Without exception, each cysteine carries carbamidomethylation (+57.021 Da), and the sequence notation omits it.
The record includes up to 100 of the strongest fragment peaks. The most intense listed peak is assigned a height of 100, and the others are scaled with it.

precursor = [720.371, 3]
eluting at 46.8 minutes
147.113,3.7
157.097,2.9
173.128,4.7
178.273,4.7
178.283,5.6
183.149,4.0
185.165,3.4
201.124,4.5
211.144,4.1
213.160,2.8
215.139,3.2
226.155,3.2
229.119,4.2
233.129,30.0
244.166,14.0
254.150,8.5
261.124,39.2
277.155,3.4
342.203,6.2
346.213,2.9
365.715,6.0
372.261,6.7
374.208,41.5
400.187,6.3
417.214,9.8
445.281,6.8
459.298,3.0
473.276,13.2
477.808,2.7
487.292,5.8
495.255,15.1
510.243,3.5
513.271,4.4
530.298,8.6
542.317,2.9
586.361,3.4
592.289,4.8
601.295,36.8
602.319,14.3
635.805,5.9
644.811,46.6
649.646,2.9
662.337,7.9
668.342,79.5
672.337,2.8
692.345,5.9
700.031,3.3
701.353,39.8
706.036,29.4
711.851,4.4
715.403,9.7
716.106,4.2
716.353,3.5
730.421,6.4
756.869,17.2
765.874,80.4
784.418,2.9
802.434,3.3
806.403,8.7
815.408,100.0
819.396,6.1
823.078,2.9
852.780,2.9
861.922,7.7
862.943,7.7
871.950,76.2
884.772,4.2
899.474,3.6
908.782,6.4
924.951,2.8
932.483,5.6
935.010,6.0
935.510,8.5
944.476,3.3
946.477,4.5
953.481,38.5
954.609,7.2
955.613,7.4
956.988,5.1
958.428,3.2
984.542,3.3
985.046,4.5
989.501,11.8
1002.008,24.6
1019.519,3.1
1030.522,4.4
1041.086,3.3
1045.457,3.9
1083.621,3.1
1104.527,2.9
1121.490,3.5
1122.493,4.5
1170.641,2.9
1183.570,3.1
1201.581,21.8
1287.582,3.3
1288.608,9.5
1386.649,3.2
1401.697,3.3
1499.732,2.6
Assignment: (carb)-LPYLVELSPDGSDSRDKPK (medium)
Fragment assignments: 147.113 is y1, 244.166 is y2, 372.261 is y3, 487.292 is y4, 730.421 is y6, 365.715 is y6 2+, 932.483 is y8, 989.501 is y9, 495.255 is y9 2+, 1104.527 is y10, 1201.581 is y11, 601.295 is y11 2+, 1288.608 is y12, 644.811 is y12 2+, 1401.697 is y13, 701.353 is y13 2+, 765.874 is y14 2+, 815.408 is y15 2+, 871.950 is y16 2+, 953.481 is y17 2+, 1002.008 is y18 2+, 668.342 is y18 3+, 157.097 is b1, 254.150 is b2, 417.214 is b3, 530.298 is b4, 1183.570 is y11-H2O, 592.289 is y11-H2O 2+, 635.805 is y12-H2O 2+, 692.345 is y13-H2O 2+, 756.869 is y14-H2O 2+, 806.403 is y15-H2O 2+, 862.943 is y16-H2O 2+, 944.476 is y17-H2O 2+, 226.155 is a2, 173.128 is int(LS-CO), 185.165 is int(LV-CO), 201.124 is int(LS), 213.160 is int(LV), 229.119 is int(VE), 233.129 is int(PY-CO), 261.124 is int(PY), 277.155 is int(YL), 342.203 is int(LVE), 374.208 is int(PYL), 473.276 is int(PYLV), 602.319 is int(PYLVE), 715.403 is int(PYLVEL)

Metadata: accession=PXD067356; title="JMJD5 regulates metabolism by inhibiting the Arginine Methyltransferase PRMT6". Species listed for the study: Homo sapiens and Mus musculus. The sample: genotype: JMJD5 catalytically dead mutant. The peptides come from proteins digested with trypsin. For these measurements the instrument was Orbitrap Fusion Lumos and fragmentation was done by HCD.